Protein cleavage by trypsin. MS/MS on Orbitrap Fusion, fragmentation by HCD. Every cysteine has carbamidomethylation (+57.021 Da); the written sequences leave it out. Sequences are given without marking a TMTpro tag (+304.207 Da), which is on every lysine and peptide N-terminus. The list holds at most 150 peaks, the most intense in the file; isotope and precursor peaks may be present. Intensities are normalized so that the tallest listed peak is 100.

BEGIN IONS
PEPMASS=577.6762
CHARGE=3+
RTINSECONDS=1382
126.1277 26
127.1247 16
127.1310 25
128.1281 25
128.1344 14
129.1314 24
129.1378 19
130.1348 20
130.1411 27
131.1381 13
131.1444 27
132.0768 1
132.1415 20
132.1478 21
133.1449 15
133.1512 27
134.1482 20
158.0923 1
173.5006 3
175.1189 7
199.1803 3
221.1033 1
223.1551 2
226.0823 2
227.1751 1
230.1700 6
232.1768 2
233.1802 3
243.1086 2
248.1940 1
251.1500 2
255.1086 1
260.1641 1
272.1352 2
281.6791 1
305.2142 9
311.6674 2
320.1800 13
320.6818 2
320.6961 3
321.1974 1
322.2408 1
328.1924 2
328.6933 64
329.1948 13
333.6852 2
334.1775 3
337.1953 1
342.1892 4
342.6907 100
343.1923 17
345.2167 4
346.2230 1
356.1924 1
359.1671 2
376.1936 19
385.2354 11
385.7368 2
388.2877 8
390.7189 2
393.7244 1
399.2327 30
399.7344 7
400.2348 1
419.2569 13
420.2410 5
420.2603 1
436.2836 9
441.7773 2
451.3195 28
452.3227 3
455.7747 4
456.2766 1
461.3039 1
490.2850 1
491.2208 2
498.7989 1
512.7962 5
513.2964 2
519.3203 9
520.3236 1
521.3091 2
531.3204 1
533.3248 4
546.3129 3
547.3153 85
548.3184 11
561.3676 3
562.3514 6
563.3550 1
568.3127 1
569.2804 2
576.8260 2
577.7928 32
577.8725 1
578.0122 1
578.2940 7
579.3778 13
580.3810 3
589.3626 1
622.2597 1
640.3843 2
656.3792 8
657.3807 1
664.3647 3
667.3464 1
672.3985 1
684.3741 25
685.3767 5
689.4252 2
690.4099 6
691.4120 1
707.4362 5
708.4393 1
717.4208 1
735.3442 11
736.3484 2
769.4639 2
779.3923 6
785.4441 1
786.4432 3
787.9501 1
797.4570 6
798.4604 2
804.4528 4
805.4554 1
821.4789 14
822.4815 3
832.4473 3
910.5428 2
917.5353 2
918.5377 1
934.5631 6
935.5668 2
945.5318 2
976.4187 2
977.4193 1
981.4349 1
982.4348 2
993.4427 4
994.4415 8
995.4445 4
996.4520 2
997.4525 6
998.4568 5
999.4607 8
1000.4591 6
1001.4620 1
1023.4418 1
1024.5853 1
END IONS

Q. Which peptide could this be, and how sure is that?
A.
1) NQHLINQQK, high, 99%

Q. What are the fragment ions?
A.
- 451.32: y(1)
- 579.38: y(2)
- 707.44: y(3)
- 821.48: y(4)
- 934.56: y(5)
- 419.26: b(1)
- 547.32: b(2)
- 684.37: b(3)
- 342.69: b(3)(2+)
- 797.46: b(4)
- 399.23: b(4)(2+)
- 910.54: b(5)
- 455.77: b(5)(2+)
- 1024.59: b(6)
- 512.80: b(6)(2+)
- 561.37: y(2)-H2O
- 562.35: y(2)-NH3
- 281.68: y(2)-NH3(2+)
- 689.43: y(3)-H2O
- 690.41: y(3)-NH3
- 804.45: y(4)-NH3
- 917.54: y(5)-NH3
- 667.35: b(3)-NH3
- 333.69: b(3)-H2O(2+)
- 334.18: b(3)-NH3(2+)
- 390.72: b(4)-NH3(2+)
- 568.31: b(7)-NH3(2+)
- 519.32: a(2)
- 656.38: a(3)
- 769.46: a(4)
- 199.18: LI-CO internal
- 223.16: HL-CO internal
- 227.18: LI internal
- 243.11: NQ internal
- 251.15: HL internal
- 356.19: INQ internal
- 305.21: tag ion
- 126.13: reporter
- 127.12: reporter
- 127.13: reporter
- 128.13: reporter
- 128.13: reporter
- 129.13: reporter
- 129.14: reporter
- 130.13: reporter
- 130.14: reporter
- 131.14: reporter
- 131.14: reporter
- 132.14: reporter
- 132.15: reporter
- 133.14: reporter
- 133.15: reporter
- 134.15: reporter
- 343.19: b(3)(2+)+i
- 399.73: b(4)(2+)+i
- 400.23: b(4)(2+)+2i
- 420.26: b(1)+i
- 452.32: y(1)+i
- 456.28: b(5)(2+)+i
- 513.30: b(6)(2+)+i
- 520.32: a(2)+i
- 548.32: b(2)+i
- 563.36: y(2)-NH3+i
- 580.38: y(2)+i
- 657.38: a(3)+i
- 685.38: b(3)+i
- 691.41: y(3)-NH3+i
- 708.44: y(3)+i
- 798.46: b(4)+i
- 805.46: y(4)-NH3+i
- 822.48: y(4)+i
- 918.54: y(5)-NH3+i
- 935.57: y(5)+i
Probable co-eluting peptide: DLMDSNR, 2+, precursor 577.79. Ions: y(1) 175.12, y(3) 376.19, y(4) 491.22, b(2) 533.32, y(5) 622.26, b(3) 664.36, y(6) 735.34, b(4) 779.39